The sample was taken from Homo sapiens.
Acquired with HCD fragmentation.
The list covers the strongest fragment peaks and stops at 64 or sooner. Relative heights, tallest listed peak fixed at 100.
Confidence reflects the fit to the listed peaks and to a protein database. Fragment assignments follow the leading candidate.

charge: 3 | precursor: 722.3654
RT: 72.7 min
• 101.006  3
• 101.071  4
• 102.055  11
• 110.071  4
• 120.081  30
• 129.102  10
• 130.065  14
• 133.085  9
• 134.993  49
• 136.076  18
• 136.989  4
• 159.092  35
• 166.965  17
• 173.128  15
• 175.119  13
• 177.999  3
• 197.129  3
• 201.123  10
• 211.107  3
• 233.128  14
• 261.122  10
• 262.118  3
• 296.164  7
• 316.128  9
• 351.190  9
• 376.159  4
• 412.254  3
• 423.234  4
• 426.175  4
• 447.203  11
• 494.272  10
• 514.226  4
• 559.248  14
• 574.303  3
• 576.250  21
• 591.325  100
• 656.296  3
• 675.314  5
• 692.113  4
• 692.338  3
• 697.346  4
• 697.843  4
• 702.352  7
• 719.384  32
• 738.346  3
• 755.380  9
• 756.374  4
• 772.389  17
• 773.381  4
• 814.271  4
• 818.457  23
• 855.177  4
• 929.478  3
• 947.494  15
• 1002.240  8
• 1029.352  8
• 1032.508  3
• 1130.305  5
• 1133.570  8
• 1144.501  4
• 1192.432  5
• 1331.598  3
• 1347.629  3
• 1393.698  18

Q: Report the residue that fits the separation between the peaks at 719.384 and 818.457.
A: Difference 99.073, in line with valine (V) (residue mass 99.068).

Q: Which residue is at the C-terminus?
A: Arginine, written R.

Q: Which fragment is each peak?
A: 101.071 [immonium Q] | 102.055 [immonium E] | 120.081 [immonium F] | 136.076 [immonium Y] | 159.092 [immonium W] | 173.128 [a2] | 175.119 [y1] | 197.129 [int. PV] | 201.123 [b2] | 233.128 [int. PY-CO] | 261.122 [int. PY] | 262.118 [int. FN] | 296.164 [y5++] | 316.128 [int. WE] | 351.190 [y6-H2O++] | 376.159 [int. FNN] | 423.234 [y3] | 447.203 [int. PYW] | 494.272 [y4] | 559.248 [b5-NH3] | 574.303 [y5-NH3] | 591.325 [y5] | 656.296 [b6-NH3] | 675.314 [int. PYWEV] | 697.346 [y11++] | 697.843 [y11++ iso1] | 702.352 [y6-NH3] | 719.384 [y6] | 755.380 [b7-NH3] | 772.389 [b7] | 818.457 [y7] | 929.478 [y8-H2O] | 947.494 [y8] | 1032.508 [b9] | 1133.570 [y9] | 1347.629 [b11] | 1393.698 [y11]

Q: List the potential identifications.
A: SLFNNPVPYWEVQPATFR
Estimated confidence: firm, 99%
Competing matches: n/a

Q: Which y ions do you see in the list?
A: y1, y3, y4, y5, y6, y7, y8, y9 and y11.

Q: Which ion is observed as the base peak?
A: m/z 591.325 represents y5, namely the last 5 residues (PATFR), charge 1+.